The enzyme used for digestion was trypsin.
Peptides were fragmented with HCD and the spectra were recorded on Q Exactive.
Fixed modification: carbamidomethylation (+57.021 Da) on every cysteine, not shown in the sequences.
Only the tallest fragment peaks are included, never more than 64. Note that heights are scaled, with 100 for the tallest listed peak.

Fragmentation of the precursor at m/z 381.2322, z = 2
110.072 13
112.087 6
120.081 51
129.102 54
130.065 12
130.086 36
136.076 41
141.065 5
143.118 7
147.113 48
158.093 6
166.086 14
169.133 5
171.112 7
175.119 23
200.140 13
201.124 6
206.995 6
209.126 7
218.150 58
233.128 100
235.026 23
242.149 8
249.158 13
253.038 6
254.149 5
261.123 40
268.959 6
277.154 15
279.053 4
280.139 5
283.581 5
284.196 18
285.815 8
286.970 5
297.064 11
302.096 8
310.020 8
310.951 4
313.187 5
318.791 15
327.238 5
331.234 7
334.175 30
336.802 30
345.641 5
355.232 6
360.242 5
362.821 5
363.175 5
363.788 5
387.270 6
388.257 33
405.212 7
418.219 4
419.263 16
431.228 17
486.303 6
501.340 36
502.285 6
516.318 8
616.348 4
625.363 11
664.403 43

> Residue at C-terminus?
K = lysine.

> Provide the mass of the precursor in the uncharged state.
That works out to 760.450 Da: (m/z − 1.00728) × 2.

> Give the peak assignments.
147.113 [y1 +K], 218.150 [y2 +A], 331.234 [y3 +I], 388.257 [y4 +G], 501.340 [y5 +L], 664.403 [y6 +Y], 261.123 [b2 +PY], 431.228 [b4 +LG], 129.102 [y1-H2O], 130.086 [y1-NH3], 200.140 [y2-H2O], 201.124 [y2-NH3], 233.128 [a2], 143.118 [internal-LG-CO], 171.112 [internal-LG], 242.149 [internal-GIA], 249.158 [internal-YL-CO], 277.154 [internal-YL], 284.196 [internal-LGI], 334.175 [internal-YLG], 355.232 [internal-LGIA], 136.076 [Imm-Y]

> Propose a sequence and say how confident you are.
1. PYLGIAK: 0.99

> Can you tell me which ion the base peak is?
m/z 233.128 represents a2, namely the first 2 residues (PY), charge 1+, minus CO.

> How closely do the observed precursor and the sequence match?
The theoretical m/z is 381.2314, which gives an error of +2.0 ppm.

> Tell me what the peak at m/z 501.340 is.
Peak at m/z 501.340, assigned y5: the last 5 residues (LGIAK), charge 1+.

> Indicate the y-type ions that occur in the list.
y1, y2, y3, y4, y5 and y6.